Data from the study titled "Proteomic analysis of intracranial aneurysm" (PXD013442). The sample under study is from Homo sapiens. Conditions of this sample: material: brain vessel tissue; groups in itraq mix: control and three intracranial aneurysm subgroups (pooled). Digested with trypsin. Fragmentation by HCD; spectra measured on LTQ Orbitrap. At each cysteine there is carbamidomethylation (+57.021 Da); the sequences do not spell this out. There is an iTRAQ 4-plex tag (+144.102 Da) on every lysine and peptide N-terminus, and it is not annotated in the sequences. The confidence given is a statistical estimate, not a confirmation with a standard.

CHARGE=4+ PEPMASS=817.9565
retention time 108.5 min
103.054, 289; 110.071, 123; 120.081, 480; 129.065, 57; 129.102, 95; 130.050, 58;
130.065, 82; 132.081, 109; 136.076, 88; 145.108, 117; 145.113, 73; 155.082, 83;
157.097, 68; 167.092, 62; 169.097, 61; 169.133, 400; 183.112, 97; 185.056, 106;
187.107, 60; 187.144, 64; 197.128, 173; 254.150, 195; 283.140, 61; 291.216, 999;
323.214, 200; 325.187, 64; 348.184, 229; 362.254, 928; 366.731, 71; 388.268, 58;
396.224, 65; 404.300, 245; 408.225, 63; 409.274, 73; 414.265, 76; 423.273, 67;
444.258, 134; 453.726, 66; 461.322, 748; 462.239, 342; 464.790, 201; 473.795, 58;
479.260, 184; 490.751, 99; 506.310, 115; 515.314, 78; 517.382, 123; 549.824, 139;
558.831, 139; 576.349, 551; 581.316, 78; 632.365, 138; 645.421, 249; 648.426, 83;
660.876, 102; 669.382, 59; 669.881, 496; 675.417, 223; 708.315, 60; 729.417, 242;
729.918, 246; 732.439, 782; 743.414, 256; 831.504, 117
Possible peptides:
1. KLDSLTTSFGFPVGAATLVDEVGVDVAK (very likely)
Error: +0.0 ppm
Intensity explained: 60%
Bonds covered: 12 of 27
Protein match: Trifunctional enzyme subunit alpha, mitochondrial (HADHA, P40939)
Observed mass: 3267.797 Da
Residues whose order the peaks leave open: K1-D3, T7-G10, P12-E21, V22-G23
Peak labels:
y_1: 291.216
y_2: 362.254
y_3: 461.322
y_4: 576.349
y_5: 675.417
y_7: 831.504
b_3: 645.421
b_3++: 323.214
b_4++: 366.731
b_5++: 423.273
b_6++: 473.795
b_10++: 669.881
b_11++: 743.414
b_5-H2O++: 414.265
b_6-H2O++: 464.790
b_7-H2O++: 515.314
b_8-H2O++: 558.831
b_9-H2O++: 632.365
b_10-H2O++: 660.876
int(GA): 129.065
int(VG-CO): 129.102
int(VG): 157.097
int(PV-CO): 169.133
int(PV): 197.128
int(PVG): 254.150
int(PVGA): 325.187
int(PVGAA): 396.224
imm. F: 120.081